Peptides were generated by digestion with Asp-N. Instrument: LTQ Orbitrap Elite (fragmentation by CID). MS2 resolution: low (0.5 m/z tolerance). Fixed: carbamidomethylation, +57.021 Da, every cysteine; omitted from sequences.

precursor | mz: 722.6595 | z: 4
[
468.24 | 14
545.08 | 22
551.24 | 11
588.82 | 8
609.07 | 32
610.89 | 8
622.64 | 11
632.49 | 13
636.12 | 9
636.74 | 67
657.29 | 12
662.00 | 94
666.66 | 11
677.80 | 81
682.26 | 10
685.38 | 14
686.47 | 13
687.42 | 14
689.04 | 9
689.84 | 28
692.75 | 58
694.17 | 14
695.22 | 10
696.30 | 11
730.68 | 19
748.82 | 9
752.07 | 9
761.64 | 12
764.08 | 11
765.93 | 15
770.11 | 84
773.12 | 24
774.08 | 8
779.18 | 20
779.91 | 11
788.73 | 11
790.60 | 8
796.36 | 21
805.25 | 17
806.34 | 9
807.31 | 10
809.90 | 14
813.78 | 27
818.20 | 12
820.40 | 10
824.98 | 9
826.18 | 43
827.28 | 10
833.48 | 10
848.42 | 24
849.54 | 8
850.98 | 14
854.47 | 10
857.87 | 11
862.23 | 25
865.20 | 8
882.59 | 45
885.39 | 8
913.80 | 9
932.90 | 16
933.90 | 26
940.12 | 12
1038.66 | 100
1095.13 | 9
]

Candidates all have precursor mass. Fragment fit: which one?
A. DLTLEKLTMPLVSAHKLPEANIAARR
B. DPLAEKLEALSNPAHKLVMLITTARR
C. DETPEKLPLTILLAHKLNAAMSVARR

C, that is, DETPEKLPLTILLAHKLNAAMSVARR. Tally of matched b and y ions: 6 for A, 5 for B and 16 for C.

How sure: 98%
Fragment assignments: 692.75 y19 3+, 882.59 y16 2+, 826.18 y15 2+, 609.07 y11 2+, 682.26 b6-H2O